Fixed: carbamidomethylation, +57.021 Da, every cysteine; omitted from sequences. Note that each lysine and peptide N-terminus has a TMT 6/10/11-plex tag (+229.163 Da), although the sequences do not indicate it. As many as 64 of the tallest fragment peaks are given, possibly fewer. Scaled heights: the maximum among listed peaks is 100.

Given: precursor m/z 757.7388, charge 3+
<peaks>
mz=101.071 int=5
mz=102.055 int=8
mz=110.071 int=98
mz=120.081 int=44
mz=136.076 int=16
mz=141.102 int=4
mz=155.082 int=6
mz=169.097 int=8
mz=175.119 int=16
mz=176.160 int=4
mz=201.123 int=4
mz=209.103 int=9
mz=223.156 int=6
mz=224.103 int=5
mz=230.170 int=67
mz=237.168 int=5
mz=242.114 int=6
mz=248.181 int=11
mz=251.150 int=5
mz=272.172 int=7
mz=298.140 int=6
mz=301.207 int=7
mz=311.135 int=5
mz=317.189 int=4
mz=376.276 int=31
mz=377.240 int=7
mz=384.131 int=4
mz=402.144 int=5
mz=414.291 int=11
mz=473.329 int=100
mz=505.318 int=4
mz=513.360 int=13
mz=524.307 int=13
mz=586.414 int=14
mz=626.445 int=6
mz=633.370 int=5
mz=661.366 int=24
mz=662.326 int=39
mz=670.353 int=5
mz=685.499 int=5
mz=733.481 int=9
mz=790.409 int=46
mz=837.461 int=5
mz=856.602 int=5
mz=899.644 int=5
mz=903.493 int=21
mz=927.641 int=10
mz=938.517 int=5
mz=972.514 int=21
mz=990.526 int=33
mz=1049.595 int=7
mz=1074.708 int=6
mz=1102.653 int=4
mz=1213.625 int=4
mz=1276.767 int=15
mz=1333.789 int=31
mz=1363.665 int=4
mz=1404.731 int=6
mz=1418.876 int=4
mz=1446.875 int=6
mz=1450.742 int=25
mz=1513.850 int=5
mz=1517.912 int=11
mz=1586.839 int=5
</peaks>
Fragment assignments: 102.055 = E immonium, 110.071 = H immonium, 120.081 = F immonium, 155.082 = internal-PG, 201.123 = internal-LS, 224.103 = internal-SPG-18, 230.170 = intact tag, 237.168 = y2^2+, 242.114 = internal-SPG, 376.276 = y1, 377.240 = b1, 402.144 = internal-PGSC, 473.329 = y2, 524.307 = b2, 586.414 = y3, 633.370 = a3, 661.366 = b3, 733.481 = y4, 790.409 = b4, 903.493 = b5, 972.514 = b6-18, 990.526 = b6, 1213.625 = b9-18
First choice: FFHELSPGSCFFLPK
Probability correct: 99%
Mods: only the fixed ones; Molecular formula: C104[13C]8H161N21[15N]2O25S; Theoretical neutral mass: 2270.1964 Da; Intensity explained: 61%; Bonds covered: 10 of 14; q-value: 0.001; Protein match: Threonine--tRNA ligase 1, cytoplasmic (TARS1, P26639); Observed mass: 2270.195 Da

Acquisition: Source species: Homo sapiens. Conditions of this sample: material: esophageal biopsy; multiplexed: Barrett's esophagus, paired adjacent normal and non-Barrett's control biopsies. Cleaved with trypsin. Recorded on Q Exactive HF-X. Note that fragments of known charge are reported as if singly charged.